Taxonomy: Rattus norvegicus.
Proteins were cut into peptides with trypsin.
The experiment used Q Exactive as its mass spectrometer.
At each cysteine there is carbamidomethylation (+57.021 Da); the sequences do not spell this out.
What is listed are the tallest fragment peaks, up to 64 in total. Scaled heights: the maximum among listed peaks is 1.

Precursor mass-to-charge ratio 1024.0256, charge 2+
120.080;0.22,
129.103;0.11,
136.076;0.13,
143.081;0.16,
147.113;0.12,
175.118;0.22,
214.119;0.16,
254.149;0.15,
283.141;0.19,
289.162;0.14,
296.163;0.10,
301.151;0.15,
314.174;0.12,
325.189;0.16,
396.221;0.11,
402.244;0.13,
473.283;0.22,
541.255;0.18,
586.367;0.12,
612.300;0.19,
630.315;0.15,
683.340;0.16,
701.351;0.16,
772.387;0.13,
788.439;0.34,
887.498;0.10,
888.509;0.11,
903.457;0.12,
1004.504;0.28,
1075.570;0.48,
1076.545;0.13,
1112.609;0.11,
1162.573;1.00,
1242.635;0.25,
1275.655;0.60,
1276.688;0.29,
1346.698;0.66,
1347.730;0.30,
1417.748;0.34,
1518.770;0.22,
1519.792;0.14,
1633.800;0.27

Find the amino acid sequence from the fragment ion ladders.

The precursor is at m/z 1024.0256, its charge is 2+, and its neutral mass is 2046.037 Da.

y series, C-terminal residue first, counted from water plus a proton (19.018):
y1 175.118: +156.100 = R
y2 289.162: +114.044 = N
y3 402.244: +113.082 = L/I
y4 473.283: +71.039 = A
y5 586.367: +113.084 = L/I
y7 788.439: +202.072 = perhaps A + M, or D + S (order unknown)
y8 903.457: +115.018 = D
y9 1004.504: +101.047 = T
y11 1162.573: +158.069 = perhaps A + S, or G + T (order unknown)
y12 1275.655: +113.082 = L/I
y13 1346.698: +71.043 = A
y14 1417.748: +71.050 = A
The whole peptide (MH+) lies 629.30 above the last y ion, matching a gap, left open

b series, N-terminal end first, starting from the mass of a proton (1.007):
b2 143.081: +142.074 = maybe A + A
b3 214.119: +71.038 = A
b4 301.151: +87.032 = S
b? 630.315: +329.164 = a gap, left open
b? 701.351: +71.036 = A
b? 772.387: +71.036 = A

Combined: [gap 142.074]AS[gap 329.164]AAL[gap 158.069]TD[gap 202.072]LALNR. These steps give only the mass of each gap. L is written for L/I.

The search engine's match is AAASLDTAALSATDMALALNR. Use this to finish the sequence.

AA accounts for the 142.074 gap (calc. 142.074).
LDT accounts for the 329.164 gap (calc. 329.159).
SA accounts for the 158.069 gap (calc. 158.069).
MA accounts for the 202.072 gap (calc. 202.078).
The whole peptide comes to 2046.042 Da, against 2046.037 measured.

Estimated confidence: 99%
Marked peaks: 175.118 = y1, 289.162 = y2, 402.244 = y3, 473.283 = y4, 586.367 = y5, 788.439 = y7, 903.457 = y8, 1004.504 = y9, 1075.570 = y10, 1162.573 = y11, 1275.655 = y12, 1346.698 = y13, 1417.748 = y14, 1518.770 = y15, 1633.800 = y16, 143.081 = b2, 214.119 = b3, 301.151 = b4, 630.315 = b7, 701.351 = b8, 772.387 = b9, 283.141 = b4-18, 396.221 = b5-18, 612.300 = b7-18, 683.340 = b8-18